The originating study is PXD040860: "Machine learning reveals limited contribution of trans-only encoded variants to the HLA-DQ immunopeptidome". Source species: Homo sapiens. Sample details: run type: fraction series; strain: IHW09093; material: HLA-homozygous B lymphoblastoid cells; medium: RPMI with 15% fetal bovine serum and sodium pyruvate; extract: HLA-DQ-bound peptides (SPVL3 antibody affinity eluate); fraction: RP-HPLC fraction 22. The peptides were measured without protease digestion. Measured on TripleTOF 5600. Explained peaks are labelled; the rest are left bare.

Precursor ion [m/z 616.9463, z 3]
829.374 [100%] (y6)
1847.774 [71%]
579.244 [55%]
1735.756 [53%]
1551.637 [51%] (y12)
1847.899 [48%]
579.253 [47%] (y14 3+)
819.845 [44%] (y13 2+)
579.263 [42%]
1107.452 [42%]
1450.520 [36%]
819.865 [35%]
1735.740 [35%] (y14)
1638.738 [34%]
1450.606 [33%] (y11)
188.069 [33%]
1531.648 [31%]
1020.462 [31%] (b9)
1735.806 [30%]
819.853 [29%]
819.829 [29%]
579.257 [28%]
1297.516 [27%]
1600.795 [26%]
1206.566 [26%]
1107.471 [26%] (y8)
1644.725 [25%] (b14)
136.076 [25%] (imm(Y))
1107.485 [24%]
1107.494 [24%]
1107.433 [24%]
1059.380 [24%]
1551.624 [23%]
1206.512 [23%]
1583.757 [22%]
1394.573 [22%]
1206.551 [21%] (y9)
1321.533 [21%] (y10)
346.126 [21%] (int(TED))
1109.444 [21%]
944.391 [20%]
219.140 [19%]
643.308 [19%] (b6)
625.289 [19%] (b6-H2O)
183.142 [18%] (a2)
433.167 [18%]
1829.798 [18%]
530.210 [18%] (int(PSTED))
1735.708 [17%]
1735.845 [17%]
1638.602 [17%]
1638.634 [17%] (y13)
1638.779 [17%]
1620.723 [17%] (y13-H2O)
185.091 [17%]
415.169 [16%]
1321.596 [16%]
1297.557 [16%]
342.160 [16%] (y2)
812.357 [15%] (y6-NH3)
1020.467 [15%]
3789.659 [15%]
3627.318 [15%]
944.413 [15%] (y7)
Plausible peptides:
  LPSTEDVYDCRVEHW 0.99
Mass error: +1.2 ppm | Intensity explained: 36% | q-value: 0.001 | Species: Homo sapiens | Observed mass: 1847.817 Da